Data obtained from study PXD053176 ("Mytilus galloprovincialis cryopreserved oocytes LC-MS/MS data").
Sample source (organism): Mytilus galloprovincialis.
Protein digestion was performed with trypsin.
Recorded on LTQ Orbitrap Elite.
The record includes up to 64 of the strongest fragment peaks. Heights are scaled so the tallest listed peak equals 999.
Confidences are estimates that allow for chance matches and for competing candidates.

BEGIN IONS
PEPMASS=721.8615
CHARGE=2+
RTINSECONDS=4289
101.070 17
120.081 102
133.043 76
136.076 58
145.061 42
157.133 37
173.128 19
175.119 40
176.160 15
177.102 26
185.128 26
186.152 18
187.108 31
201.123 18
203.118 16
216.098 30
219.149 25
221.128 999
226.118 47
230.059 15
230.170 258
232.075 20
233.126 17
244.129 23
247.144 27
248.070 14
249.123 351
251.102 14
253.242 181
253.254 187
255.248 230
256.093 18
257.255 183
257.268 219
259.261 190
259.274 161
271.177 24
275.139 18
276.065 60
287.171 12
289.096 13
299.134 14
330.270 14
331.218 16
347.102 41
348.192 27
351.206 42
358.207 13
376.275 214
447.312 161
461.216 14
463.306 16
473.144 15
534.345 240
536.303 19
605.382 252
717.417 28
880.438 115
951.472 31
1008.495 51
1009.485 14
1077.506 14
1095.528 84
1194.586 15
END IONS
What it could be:
1. TFVSGAC[Carbamidomethyl]DASAK[TMT6plex] (0.99)
Mods: carbamidomethylation on C7 and a TMT 6/10/11-plex tag on K12
Precursor error: +0.7 ppm
Cleavages seen: 9 of 11
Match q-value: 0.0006
Protein: Guanine nucleotide-binding protein G(I)/G(S)/G(T) subunit beta-1 (MGAL_10B085388, A0A8B6ERM7)
Species: Mytilus galloprovincialis
Neutral mass: 1441.708 Da
Order not fixed by the main ion series: T1-F2, C7-D8
Peak identities: 376.275: y1+, 447.312: y2+, 534.345: y3+, 605.382: y4+, 880.438: y6+, 951.472: y7+, 1008.495: y8+, 1095.528: y9+, 249.123: b2+, 348.192: b3+, 221.128: a2+, 145.061: int. SG, 187.108: int. VS, 216.098: int. SGA, 219.149: int. FV-CO, 226.118: int. VSG-H2O, 232.075: int. AC[Carbamidomethyl], 244.129: int. VSG, 247.144: int. FV, 248.070: int. C[Carbamidomethyl]D-CO, 276.065: int. C[Carbamidomethyl]D, 289.096: int. GAC[Carbamidomethyl], 347.102: int. AC[Carbamidomethyl]D, 120.081: F immonium, 133.043: C(cam) immonium, 230.170: whole tag